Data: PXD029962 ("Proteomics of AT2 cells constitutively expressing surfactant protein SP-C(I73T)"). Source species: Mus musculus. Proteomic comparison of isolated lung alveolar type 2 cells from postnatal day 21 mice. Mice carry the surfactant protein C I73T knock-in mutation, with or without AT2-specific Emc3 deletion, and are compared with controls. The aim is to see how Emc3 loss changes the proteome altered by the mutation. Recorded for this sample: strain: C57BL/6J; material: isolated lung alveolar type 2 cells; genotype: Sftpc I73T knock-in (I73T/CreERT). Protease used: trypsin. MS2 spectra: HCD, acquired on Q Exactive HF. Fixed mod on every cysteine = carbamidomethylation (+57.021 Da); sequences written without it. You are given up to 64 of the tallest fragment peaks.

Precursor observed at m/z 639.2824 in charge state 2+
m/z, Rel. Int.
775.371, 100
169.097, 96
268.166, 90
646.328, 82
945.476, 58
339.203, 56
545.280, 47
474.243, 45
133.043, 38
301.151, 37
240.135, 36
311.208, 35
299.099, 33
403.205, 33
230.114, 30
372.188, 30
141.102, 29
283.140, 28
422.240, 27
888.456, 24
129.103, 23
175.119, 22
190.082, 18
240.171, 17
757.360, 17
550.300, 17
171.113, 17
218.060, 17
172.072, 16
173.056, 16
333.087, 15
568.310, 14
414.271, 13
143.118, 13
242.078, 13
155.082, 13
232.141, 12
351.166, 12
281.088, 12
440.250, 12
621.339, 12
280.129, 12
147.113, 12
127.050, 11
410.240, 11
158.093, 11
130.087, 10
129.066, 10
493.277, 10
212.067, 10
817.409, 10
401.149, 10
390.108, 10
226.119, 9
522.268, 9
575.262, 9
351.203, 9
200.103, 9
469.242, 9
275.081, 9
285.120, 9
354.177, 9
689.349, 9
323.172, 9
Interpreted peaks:
133.04: imm C(cam)
158.09: y1-17
173.06: b2
175.12: y1
200.10: int. AAG
232.14: y2
275.08: int. GCG
301.15: int. TAAG
333.09: b3
390.11: b4
403.21: y4
474.24: y5
545.28: y6
646.33: y7
757.36: y8-18
775.37: y8
888.46: y9
945.48: y10
Leading candidate: DGCGLETAAGNGR
Conf.: firm, 99%
PTMs: only the fixed ones
Calculated monoisotopic mass: 1276.5466 Da
Precursor error: +2.8 ppm
Explained intensity: 39%
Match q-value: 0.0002
Taxon: Mus musculus
Residues whose order the peaks leave open: D1-G2, G10-N11